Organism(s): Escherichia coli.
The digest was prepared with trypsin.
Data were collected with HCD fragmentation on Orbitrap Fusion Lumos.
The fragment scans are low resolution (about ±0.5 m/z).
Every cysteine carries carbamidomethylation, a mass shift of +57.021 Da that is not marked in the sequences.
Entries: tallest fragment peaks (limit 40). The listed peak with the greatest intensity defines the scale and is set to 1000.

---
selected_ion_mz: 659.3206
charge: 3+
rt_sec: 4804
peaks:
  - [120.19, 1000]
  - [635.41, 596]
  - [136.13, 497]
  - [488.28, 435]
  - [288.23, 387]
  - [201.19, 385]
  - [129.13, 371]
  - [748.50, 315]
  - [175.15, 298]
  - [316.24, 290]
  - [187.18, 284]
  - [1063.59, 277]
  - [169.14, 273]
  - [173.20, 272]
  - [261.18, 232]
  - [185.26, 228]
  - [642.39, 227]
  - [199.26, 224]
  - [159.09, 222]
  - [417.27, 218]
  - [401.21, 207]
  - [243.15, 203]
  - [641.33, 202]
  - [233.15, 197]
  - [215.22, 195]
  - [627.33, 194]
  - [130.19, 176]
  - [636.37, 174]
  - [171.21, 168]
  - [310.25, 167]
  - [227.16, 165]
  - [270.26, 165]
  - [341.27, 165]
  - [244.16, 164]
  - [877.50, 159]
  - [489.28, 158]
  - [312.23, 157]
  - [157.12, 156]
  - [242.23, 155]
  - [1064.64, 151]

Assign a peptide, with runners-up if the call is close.
AEYSPAFFGEELFAELR (confidence 0.99)

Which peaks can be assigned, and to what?
120.19: immonium F
136.13: immonium Y
157.12: y1-H2O
173.20: a2
175.15: y1
201.19: b2
270.26: y2-H2O
288.23: y2
417.27: y3
488.28: y4
489.28: y4 M+1
635.41: y5
636.37: y5 M+1
748.50: y6
877.50: y7
1063.59: y9
1064.64: y9 M+1

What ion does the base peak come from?
Peak at m/z 120.19, assigned immonium F: the immonium ion of phenylalanine.

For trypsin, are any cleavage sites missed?
Zero missed sites.

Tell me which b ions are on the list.
b2.

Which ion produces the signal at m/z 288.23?
Assignment for m/z 288.23: y2, i.e. the last 2 residues (LR), charge 1+.